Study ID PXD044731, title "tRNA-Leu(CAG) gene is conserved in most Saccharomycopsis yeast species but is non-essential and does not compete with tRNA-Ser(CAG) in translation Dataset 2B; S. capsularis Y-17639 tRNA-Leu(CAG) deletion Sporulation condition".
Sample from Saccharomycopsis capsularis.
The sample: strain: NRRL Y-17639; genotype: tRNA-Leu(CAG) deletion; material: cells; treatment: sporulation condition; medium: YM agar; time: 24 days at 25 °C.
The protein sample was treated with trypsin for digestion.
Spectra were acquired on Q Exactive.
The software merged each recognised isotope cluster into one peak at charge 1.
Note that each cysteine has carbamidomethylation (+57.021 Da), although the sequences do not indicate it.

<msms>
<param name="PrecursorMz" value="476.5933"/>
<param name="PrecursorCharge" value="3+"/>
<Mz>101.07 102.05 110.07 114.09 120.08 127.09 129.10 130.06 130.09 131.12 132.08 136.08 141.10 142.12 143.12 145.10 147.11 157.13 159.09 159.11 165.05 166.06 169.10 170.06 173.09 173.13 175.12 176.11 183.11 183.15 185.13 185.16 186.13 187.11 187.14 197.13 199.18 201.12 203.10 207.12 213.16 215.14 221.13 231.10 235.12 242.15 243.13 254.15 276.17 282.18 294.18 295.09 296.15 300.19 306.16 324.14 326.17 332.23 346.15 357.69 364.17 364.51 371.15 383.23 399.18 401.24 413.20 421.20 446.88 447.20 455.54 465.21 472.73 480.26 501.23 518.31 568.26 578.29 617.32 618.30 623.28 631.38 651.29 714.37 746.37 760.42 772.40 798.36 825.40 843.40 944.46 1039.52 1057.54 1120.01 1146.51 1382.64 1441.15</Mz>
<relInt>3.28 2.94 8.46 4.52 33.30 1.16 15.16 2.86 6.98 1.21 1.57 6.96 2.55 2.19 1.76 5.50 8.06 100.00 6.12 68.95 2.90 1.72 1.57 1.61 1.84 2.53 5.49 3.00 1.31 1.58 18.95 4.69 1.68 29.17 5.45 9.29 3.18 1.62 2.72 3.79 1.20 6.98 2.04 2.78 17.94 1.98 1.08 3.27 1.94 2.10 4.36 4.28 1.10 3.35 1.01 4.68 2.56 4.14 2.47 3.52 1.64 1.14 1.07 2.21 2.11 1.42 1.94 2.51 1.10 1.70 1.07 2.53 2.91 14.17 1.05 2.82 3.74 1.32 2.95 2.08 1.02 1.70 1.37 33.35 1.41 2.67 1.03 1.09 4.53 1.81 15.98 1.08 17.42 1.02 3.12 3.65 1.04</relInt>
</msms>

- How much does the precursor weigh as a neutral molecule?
  That works out to 1426.758 Da: (m/z − 1.00728) × 3.

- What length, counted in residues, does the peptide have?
  12 amino acid residues.

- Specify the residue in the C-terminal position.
  It is lysine (K).

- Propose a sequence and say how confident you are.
  AISVLTEPHWFK
ID confidence: 99%

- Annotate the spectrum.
  a2 at 157.13; int(SV-28) at 159.11; y5 at 714.37; F immonium at 120.08; int(SV) at 187.11; b2 at 185.13; int(PH) at 235.12; y8 at 1057.54; y7 at 944.46; y1-18 at 129.10; y3 at 480.26; int(LT-18) at 197.13; H immonium at 110.07; y1 at 147.11; y1-17 at 130.09; int(LT) at 215.14; W immonium at 159.09; int(LT-28) at 187.14; int(VL-28) at 185.16; int(HW) at 324.14; y6-18 at 825.40; y2 at 294.18; int(PH-28) at 207.12; int(PHWF) at 568.26; y5^2+ at 357.69; int(ISV) at 300.19; b3-18 at 254.15; y4 at 617.32; E immonium at 102.05; y7^2+ at 472.73; int(TE) at 231.10; int(TE-28) at 203.10; int(TEPH) at 465.21; int(IS-28) at 173.13; int(PHW) at 421.20; int(ISV-18) at 282.18; y6-18^2+ at 413.20; y2-18 at 276.17; y6 at 843.40; int(IS) at 201.12; int(SV-18) at 169.10; int(SVLT) at 401.24; int(IS-18) at 183.11; int(VL) at 213.16; int(HW-28) at 296.15; y8-18 at 1039.52

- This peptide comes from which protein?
  Multifunctional tryptophan biosynthesis protein (DASC09_031940, A0AAV5QMK6, Saccharomycopsis crataegensis), residues 315 to 326.

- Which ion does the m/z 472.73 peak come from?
  Assignment for m/z 472.73: y7^2+, i.e. the last 7 residues (TEPHWFK), charge 2+.

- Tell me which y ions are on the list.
  y1, y2, y3, y4, y5, y6, y7 and y8.